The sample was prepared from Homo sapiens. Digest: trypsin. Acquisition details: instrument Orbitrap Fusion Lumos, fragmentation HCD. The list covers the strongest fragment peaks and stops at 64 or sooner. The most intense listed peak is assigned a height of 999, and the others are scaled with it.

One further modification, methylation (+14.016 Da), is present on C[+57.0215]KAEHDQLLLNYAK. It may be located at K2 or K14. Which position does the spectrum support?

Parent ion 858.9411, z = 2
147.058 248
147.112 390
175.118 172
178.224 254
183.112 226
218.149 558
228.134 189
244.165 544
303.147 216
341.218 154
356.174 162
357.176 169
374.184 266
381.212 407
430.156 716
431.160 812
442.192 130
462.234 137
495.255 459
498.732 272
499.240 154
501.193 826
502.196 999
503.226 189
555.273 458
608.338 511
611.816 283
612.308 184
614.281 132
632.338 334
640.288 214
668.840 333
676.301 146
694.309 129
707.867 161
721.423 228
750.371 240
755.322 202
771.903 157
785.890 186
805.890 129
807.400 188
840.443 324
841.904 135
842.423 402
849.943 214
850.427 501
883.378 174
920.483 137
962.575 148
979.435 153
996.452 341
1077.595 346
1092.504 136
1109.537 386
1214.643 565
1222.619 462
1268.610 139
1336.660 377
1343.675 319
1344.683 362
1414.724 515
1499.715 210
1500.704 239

Agreement with y2 at 218.149, y10 at 1214.643 and y12 at 1414.724 is found for K2 but not for K14. Site assignment: K2 (C[+57.0215]K[+14.0157]AEHDQLLLNYAK).

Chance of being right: 90%
Matched peaks:
147.112  y1
218.149  y2
381.212  y3
495.255  y4
608.338  y5
721.423  y6
962.575  y8
1077.595  y9
1214.643  y10
1343.675  y11
1414.724  y12
707.867  y12 2+
303.147  b2
374.184  b3
503.226  b4
640.288  b5
755.322  b6
883.378  b7
442.192  b7 2+
996.452  b8
498.732  b8 2+
1109.537  b9
555.273  b9 2+
1222.619  b10
611.816  b10 2+
1336.660  b11
668.840  b11 2+
1499.715  b12
750.371  b12 2+
785.890  b13 2+
356.174  b3-H2O
979.435  b8-NH3
1092.504  b9-NH3
849.943  prec-H2O 2+
850.427  prec-NH3 2+
228.134  int(LN)
341.218  int(LLN)
357.176  int(DQL)
462.234  int(LNYA)
1344.683  y11 M+1